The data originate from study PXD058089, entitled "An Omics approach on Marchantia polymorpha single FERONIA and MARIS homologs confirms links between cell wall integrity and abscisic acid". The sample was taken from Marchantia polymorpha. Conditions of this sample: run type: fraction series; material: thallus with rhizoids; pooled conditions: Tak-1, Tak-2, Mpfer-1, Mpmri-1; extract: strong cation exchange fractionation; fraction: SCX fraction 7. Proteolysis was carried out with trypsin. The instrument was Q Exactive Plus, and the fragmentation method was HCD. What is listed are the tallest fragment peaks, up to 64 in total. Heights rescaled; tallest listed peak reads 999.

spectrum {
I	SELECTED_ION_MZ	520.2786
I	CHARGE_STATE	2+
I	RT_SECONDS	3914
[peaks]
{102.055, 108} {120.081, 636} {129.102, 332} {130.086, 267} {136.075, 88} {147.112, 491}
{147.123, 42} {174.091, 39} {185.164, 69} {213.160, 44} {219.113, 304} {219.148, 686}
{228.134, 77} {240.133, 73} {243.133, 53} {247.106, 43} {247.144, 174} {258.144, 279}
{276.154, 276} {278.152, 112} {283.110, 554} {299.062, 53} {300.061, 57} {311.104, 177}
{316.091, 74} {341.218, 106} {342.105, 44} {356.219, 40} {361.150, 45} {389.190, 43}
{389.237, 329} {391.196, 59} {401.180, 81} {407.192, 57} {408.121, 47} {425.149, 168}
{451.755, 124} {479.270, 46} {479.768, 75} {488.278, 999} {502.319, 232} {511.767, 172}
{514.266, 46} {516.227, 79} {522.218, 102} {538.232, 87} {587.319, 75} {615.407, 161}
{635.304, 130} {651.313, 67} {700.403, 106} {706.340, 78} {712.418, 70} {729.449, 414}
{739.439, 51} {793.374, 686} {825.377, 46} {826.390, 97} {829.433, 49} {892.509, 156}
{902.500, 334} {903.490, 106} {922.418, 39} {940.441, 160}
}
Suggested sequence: M(ox)YNLLLEK
Estimated confidence: secure
Other possibilities: -
Modifications: oxidation on M1
Chemical formula: C47H78N10O14S
Theoretical neutral mass: 1038.5420 Da
Intensity explained: 55%
Cleavages seen: 7 of 7
Species: Marchantia polymorpha
Observed mass: 1038.543 Da
Assigned peaks: 488.28 -> p-CH4SO++; 283.11 -> a2; 147.11 -> y1; 729.45 -> y6; 129.10 -> y1-H2O; 389.24 -> y3; 258.14 -> y2-H2O; 276.15 -> y2; 130.09 -> y1-NH3; 502.32 -> y4; 311.10 -> b2; 511.77 -> p-NH3++; 425.15 -> b3; 615.41 -> y5; 892.51 -> y7; 102.06 -> imm. E; 341.22 -> int(NLL); 700.40 -> b6-CH4SO; 136.08 -> imm. Y; 538.23 -> b4; 587.32 -> b5-CH4SO; 712.42 -> y6-NH3; 651.31 -> b5; 391.20 -> int(YNL); 408.12 -> b3-NH3; 361.15 -> b3-CH4SO; 247.11 -> b2-CH4SO; 356.22 -> y6-H2O++
Probably co-isolated: VFSALDEMK [z=2] - 247.14 -> b2; 278.15 -> y2; 407.19 -> y3; 522.22 -> y4; 635.30 -> y5; 706.34 -> y6; 793.37 -> y7; 940.44 -> y8